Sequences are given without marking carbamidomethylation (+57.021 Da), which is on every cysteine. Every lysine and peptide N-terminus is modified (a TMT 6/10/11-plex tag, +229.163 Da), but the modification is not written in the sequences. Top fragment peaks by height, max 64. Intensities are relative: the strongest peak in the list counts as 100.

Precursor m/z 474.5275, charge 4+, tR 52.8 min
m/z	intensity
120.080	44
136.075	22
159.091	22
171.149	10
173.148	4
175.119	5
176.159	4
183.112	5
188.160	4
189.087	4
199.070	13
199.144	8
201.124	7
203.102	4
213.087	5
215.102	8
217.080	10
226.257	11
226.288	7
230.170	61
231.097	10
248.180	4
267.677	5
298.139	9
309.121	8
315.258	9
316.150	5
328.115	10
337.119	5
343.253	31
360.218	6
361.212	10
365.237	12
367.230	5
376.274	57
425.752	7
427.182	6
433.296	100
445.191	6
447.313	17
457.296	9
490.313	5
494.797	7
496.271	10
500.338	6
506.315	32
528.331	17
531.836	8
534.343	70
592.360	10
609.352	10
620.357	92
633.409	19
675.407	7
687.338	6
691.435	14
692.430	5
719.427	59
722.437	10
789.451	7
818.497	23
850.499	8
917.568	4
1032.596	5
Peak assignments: immonium Y at 136.075, internal VV-CO at 171.149, internal VT-H2O at 183.112, internal DT-CO at 189.087, internal DT-H2O at 199.070, internal VV at 199.144, internal VT at 201.124, internal TE-CO at 203.102, internal TE-H2O at 213.087, internal VD at 215.102, internal DT at 217.080, intact tag at 230.170, internal TE at 231.097, y3++ at 267.677, internal VDT-H2O at 298.139, a1 at 315.258, internal VDT at 316.150, b1 at 343.253, y1 at 376.274, y2 at 433.296, internal VDTE at 445.191, b2 at 506.315, y3 at 534.343, a3 at 592.360, b3 at 620.357, y4 at 633.409, a4 at 691.435, b4 at 719.427, b5 at 818.497, b6 at 917.568, b7 at 1032.596
Likeliest peptide: LYNVVVDTEVTGK (99%)
Mods: only the fixed ones
Elemental formula: C80[13C]8H145N17[15N]2O26
Intensity explained: 70%
Backbone bonds with an ion: 11 of 12
Precursor neutral mass: 1894.081 Da

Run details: The sample analysed here came from Homo sapiens. The sample: strain: SaOS-2; material: osteosarcoma cells; tmt mix: MST4 overexpression and empty vector control, three replicates each. The proteins underwent trypsin digestion. Recorded with HCD fragmentation (instrument: Orbitrap Fusion).